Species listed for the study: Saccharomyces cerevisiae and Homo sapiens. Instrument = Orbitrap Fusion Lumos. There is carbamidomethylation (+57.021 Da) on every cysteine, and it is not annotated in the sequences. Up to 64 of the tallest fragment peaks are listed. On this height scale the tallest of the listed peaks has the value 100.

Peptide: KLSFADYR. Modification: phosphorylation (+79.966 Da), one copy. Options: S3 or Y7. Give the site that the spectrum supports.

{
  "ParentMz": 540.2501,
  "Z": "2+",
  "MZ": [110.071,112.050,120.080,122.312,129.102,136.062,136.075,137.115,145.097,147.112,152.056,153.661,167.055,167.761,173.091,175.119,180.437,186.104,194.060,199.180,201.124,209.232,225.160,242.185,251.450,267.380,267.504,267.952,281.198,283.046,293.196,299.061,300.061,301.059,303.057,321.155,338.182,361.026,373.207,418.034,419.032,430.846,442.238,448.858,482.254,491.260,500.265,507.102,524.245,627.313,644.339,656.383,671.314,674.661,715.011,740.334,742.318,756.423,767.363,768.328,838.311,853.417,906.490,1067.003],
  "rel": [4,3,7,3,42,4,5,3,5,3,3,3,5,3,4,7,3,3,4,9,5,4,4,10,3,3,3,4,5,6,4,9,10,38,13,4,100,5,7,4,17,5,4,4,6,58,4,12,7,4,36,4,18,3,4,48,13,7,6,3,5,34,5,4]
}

The modification is assigned to S3: KLS[+79.9663]FADYR. Supporting ion data: y2 at 338.182, y5 at 671.314 and b6 at 742.318. Fit: S3, not Y7.

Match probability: 99%
Assignments: {"175.12": "y1", "338.18": "y2", "524.25": "y4", "671.31": "y5", "838.31": "y6", "242.19": "b2", "742.32": "b6", "321.16": "y2-NH3", "740.33": "y6-H3PO4", "853.42": "y7-H3PO4", "225.16": "b2-NH3", "644.34": "b6-H3PO4", "491.26": "p-H3PO4(2+)", "120.08": "Imm-F", "136.08": "Imm-Y"}